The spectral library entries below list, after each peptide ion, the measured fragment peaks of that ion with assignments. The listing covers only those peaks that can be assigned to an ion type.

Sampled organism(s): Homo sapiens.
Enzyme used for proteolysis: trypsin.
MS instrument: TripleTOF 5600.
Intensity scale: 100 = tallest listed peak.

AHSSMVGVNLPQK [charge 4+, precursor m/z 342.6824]
86.0972|13 = imm L/I,87.0547|6 = imm N,104.0522|5 = imm M,129.1013|24 = y1-H2O,157.0964|10 = internal VG,209.1035|20 = b2,257.1638|7 = y2-H2O,258.1465|14 = y2-NH3,271.1405|16 = internal GVN,275.1713|8 = y2
296.1363|6 = b3,372.2271|100 = y3,383.1668|24 = b4,427.7618|6 = y8^2,485.3087|11 = y4,496.1920|23 = b5-H2O,514.2103|45 = b5,582.3288|10 = y5-NH3,599.3565|44 = y5,613.2877|9 = b6
652.2831|7 = b7-H2O,670.2943|45 = b7,755.4474|13 = y7,769.3779|12 = b8
Est. probability: 99%

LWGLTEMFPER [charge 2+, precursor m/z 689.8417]
86.0953|100 = imm L/I,120.0794|77 = imm F,300.1669|72 = b2,357.1894|84 = b3,401.2137|71 = y3,548.2883|82 = y4,679.3262|61 = y5,1079.5050|56 = y9
Est. probability: 99%

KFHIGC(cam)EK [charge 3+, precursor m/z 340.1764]
86.0966|26 = imm L/I,120.0798|16 = imm F,257.1405|14 = internal FH-CO,258.1452|19 = y2-H2O,285.1382|18 = internal FH,303.6520|12 = y5^2,334.5039|100 = prec-NH3^3,372.1873|17 = b6^2,395.2213|13 = b3-H2O,396.1963|20 = b3-NH3
413.2319|21 = b3,436.1961|14 = y3,445.7193|39 = y7^2,493.2147|73 = y4,606.3024|35 = y5
Est. probability: 90%

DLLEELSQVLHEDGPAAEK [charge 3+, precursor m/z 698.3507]
86.0990|50 = imm L/I,201.1212|100 = a2,229.1176|87 = b2,243.1355|50 = internal LE,315.1684|20 = internal SQV,342.2086|21 = b3,347.1895|29 = y3,572.3077|21 = y6,690.8380|42 = y13^2,747.3816|25 = y14^2
811.8937|49 = y15^2,816.3609|26 = y8,876.4289|45 = y16^2,932.9753|87 = y17^2,953.4489|79 = y9,1066.5254|66 = y10,1165.6058|22 = y11
Est. probability: 99%